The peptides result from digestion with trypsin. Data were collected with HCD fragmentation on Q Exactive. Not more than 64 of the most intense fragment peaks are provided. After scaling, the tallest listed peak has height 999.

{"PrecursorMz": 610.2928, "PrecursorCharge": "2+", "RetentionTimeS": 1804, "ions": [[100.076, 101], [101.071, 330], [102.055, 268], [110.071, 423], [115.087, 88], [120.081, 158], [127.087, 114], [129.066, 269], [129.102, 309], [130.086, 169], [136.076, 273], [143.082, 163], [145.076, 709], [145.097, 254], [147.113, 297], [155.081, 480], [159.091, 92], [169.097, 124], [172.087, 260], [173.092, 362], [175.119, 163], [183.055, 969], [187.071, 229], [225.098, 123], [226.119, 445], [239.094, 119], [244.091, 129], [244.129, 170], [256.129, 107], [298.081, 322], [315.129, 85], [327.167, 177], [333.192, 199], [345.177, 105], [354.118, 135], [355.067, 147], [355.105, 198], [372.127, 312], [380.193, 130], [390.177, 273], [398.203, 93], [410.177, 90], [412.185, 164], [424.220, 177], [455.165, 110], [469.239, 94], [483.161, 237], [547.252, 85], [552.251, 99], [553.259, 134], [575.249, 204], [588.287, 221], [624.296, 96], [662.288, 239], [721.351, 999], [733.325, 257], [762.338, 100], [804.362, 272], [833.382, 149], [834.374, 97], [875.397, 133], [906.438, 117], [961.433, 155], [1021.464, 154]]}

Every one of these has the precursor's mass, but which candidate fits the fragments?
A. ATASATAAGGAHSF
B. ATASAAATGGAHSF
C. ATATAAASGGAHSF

It's C: ATATAAASGGAHSF. Count the b and y ions that match: 4 for A, 4 for B and 8 for C.

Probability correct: 0.90
Interpreted peaks: {"immonium H": 110.07, "immonium F": 120.08, "a2": 145.10, "b2-H2O": 155.08, "b2": 173.09, "b3-H2O": 226.12, "b3": 244.13, "b4-H2O": 327.17, "b4": 345.18, "y3": 390.18, "b5-H2O": 398.20, "b6-H2O": 469.24, "y7": 662.29, "y8": 733.33, "y9": 804.36, "y10": 875.40}